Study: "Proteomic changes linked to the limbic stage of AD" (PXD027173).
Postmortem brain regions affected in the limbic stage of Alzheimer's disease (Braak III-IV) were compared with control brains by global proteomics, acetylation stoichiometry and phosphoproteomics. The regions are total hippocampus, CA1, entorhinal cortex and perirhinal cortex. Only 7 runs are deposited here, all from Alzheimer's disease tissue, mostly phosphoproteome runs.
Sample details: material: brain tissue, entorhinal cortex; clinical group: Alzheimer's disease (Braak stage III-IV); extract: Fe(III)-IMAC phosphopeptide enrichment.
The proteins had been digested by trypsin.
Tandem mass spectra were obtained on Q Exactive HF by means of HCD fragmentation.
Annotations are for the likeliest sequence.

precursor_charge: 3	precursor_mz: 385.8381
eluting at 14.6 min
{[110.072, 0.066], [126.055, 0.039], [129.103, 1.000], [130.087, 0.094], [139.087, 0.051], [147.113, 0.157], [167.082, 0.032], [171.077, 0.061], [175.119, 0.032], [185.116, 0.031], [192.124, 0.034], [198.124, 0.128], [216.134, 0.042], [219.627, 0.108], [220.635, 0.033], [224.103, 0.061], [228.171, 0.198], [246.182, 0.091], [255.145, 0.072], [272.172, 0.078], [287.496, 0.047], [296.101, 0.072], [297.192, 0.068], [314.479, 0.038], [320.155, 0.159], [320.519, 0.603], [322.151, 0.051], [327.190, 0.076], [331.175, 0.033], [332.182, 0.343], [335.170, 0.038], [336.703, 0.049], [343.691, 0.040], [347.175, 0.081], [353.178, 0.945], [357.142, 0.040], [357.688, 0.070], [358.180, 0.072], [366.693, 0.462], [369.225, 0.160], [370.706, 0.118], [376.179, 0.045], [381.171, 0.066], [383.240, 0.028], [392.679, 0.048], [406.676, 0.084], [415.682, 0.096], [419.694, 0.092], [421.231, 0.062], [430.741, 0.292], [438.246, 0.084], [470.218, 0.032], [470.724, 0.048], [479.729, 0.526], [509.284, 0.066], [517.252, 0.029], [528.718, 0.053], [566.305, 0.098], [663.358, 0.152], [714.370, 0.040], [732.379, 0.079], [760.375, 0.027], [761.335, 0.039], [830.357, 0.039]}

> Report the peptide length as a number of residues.
10 residues long.

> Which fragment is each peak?
110.072 Imm-H | 129.103 y(1)-H2O | 130.087 y(1)-NH3 | 147.113 y(1) | 192.124 y(3)^2+ | 220.635 y(4)^2+ | 228.171 b(2) | 246.182 y(2) | 255.145 y(5)-H3PO4^2+ | 296.101 int. KS[Phospho] | 297.192 b(3)-H3PO4 | 332.182 y(7)-H3PO4^2+ | 353.178 precursor-H3PO4^3+ | 381.171 y(7)^2+ | 383.240 y(3) | 406.676 b(8)-H3PO4^2+ | 415.682 y(8)-H3PO4^2+ | 479.729 y(9)-H3PO4^2+ | 509.284 y(5)-H3PO4 | 528.718 y(9)^2+ | 566.305 y(6)-H3PO4 | 663.358 y(7)-H3PO4 | 761.335 y(7) | 830.357 y(8)-H3PO4

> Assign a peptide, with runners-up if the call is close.
VKS[Phospho]PGS[Phospho]GHVK [99%]

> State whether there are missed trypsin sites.
1, on the C-terminal side of K2.